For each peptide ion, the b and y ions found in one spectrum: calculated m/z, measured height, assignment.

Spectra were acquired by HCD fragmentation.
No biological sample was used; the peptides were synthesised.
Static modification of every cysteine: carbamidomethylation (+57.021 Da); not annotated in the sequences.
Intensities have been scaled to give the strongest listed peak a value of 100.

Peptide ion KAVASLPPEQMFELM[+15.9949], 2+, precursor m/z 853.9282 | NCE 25
166.0532[29.0] [y1] / 200.1394[1.0] [b2] / 279.1373[44.0] [y2] / 299.2078[5.0] [b3] / 370.2449[5.0] [b4]
408.1799[6.0] [y3] / 457.2769[6.0] [b5] / 511.2875[5.0] [b10(2+)] / 555.2483[8.0] [y4] / 570.3610[100.0] [b6]
576.8077[7.0] [b11(2+)] / 650.3419[4.0] [b12(2+)] / 667.4138[7.0] [b7] / 686.2888[4.0] [y5] / 714.8632[16.0] [b13(2+)]
771.4053[10.0] [b14(2+)] / 814.3474[3.0] [y6] / 893.5091[5.0] [b9] / 1021.5677[8.0] [b10] / 1040.4427[6.0] [y8]
1137.4955[78.0] [y9] / 1152.6082[11.0] [b11] / 1250.5796[2.0] [y10] / 1299.6765[9.0] [b12] / 1337.6116[1.0] [y11]
1428.7191[12.0] [b13] / 1541.8032[3.0] [b14]

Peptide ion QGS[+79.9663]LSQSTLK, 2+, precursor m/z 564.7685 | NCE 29
147.1128[29.0] [y1] / 186.0873[6.0] [b2] / 260.1969[13.0] [y2] / 353.0857[3.0] [b3] / 361.2445[8.0] [y3]
448.2766[29.0] [y4] / 576.3351[25.0] [y5] / 663.3672[100.0] [y6] / 776.4512[14.0] [y7] / 943.4496[5.0] [y8]
1000.4711[4.0] [y9]

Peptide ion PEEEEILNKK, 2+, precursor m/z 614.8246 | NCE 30
147.1128[100.0] [y1] / 227.1026[87.0] [b2] / 275.2078[19.0] [y2] / 356.1452[42.0] [b3] / 389.2507[28.0] [y3]
485.1878[20.0] [b4] / 501.7769[6.0] [y8(2+)] / 502.3347[27.0] [y4] / 566.2982[18.0] [y9(2+)] / 614.2304[30.0] [b5]
727.3145[26.0] [b6] / 744.4614[21.0] [y6] / 840.3986[10.0] [b7] / 873.5040[28.0] [y7] / 1002.5466[78.0] [y8]
1082.5364[4.0] [b9] / 1131.5892[42.0] [y9]

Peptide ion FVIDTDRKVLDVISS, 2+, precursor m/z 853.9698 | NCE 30
106.0499[3.0] [y1] / 193.0819[19.0] [y2] / 247.1441[100.0] [b2] / 306.1660[9.0] [y3] / 360.2282[12.0] [b3]
405.2344[2.0] [y4] / 475.2551[12.0] [b4] / 537.8007[6.0] [b9(2+)] / 576.3028[2.0] [b5] / 594.3428[10.0] [b10(2+)]
616.8459[6.0] [y11(2+)] / 651.8563[58.0] [b11(2+)] / 691.3297[5.0] [b6] / 701.3904[36.0] [b12(2+)] / 730.9014[9.0] [y13(2+)]
757.9325[18.0] [b13(2+)] / 780.4356[4.0] [y14(2+)] / 801.4485[8.0] [b14(2+)] / 847.4308[6.0] [b7] / 975.5258[11.0] [b8]
1016.6099[8.0] [y9] / 1074.5942[13.0] [b9] / 1131.6368[4.0] [y10] / 1187.6783[15.0] [b10] / 1232.6844[7.0] [y11]
1302.7052[21.0] [b11] / 1347.7114[8.0] [y12] / 1401.7737[11.0] [b12] / 1460.7955[11.0] [y13] / 1514.8577[3.0] [b13]

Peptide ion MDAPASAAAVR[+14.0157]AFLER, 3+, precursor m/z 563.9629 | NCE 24
247.0747[27.0] [b2] / 318.1118[19.0] [b3] / 523.8089[3.0] [y9(2+)] / 559.3275[5.0] [y10(2+)] / 602.8435[12.0] [y11(2+)]
638.3621[20.0] [y12(2+)] / 686.8884[100.0] [y13(2+)] / 722.4070[40.0] [y14(2+)] / 779.9205[40.0] [y15(2+)]

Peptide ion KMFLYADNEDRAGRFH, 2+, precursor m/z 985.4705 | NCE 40
156.0768[100.0] [y1] / 260.1427[22.1] [b2] / 303.1452[20.8] [y2] / 407.2112[48.1] [b3] / 516.2678[14.3] [y4]
520.2952[27.3] [b4] / 551.2629[44.2] [y9(2+)] / 587.3049[26.0] [y5] / 608.7763[3.9] [y10(2+)] / 644.2949[5.2] [y11(2+)]
683.3585[15.6] [b5] / 725.8265[3.9] [y12(2+)] / 743.4059[33.8] [y6] / 754.3956[9.1] [b6] / 756.3510[3.9] [b13(2+)]
782.3686[10.4] [y13(2+)] / 834.4016[13.0] [b14(2+)] / 855.9028[5.2] [y14(2+)] / 858.4329[3.9] [y7] / 869.4226[16.9] [b7]
907.9358[6.5] [b15(2+)] / 921.4230[7.8] [y15(2+)] / 1101.5184[6.5] [y9] / 1112.5081[2.6] [b9] / 1227.5350[10.4] [b10]

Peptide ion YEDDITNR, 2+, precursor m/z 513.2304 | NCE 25
175.1190[2.0] [y1] / 289.1619[3.0] [y2] / 293.1132[44.0] [b2] / 390.2096[21.0] [y3] / 408.1401[7.0] [b3]
431.6987[1.0] [y7(2+)] / 503.2936[12.0] [y4] / 523.1671[7.0] [b4] / 618.3206[14.0] [y5] / 636.2512[2.0] [b5]
733.3475[100.0] [y6] / 862.3901[23.0] [y7]